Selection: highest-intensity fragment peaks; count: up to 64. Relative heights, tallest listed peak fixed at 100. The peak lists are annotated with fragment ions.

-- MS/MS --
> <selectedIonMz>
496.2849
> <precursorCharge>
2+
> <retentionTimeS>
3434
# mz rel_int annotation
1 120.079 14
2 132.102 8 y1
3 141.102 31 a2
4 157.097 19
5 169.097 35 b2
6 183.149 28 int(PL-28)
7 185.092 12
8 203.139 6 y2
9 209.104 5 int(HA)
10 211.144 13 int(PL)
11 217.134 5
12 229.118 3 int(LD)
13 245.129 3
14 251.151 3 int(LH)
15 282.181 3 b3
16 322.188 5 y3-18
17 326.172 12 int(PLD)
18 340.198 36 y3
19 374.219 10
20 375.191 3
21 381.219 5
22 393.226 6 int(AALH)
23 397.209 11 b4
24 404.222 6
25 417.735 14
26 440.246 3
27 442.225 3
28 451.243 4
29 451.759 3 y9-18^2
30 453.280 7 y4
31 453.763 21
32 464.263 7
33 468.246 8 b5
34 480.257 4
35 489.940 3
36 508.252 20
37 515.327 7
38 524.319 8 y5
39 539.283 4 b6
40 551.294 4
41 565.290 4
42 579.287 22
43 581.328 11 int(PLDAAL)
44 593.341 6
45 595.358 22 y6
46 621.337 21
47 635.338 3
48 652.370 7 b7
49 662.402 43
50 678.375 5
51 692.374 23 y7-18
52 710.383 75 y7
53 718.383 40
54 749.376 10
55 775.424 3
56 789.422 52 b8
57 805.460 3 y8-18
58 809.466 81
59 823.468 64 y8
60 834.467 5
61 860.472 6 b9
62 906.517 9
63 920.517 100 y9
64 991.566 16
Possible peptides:
* APLDAALHAL (99%)
Mods: none; Elemental formula: C45H74N12O13; Precursor error: +5.5 ppm; Explained intensity: 58%; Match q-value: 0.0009; Protein match: Interferon-induced 35 kDa protein (IFI35, P80217); Protein positions: 3-12; Species: Homo sapiens; Order taken from the database: none
Probable co-eluting peptide: SPFFRNLL [z=2] - 185.092 [b2]; 515.327 [y4]; 662.402 [y5]; 749.376 [b6]; 809.466 [y6]; 906.517 [y7]

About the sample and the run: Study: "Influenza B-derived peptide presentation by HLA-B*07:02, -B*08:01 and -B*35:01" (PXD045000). Species: Homo sapiens. The sample: strain: C1R.B*07:02; material: B-lymphoblastoid cells; genotype: transfected with HLA-B*07:02; treatment: uninfected; extract: HLA class I peptides immunopurified with W6/32 antibody; fraction: pool 4. Enzyme: none (no digestion step). MS instrument: Q Exactive.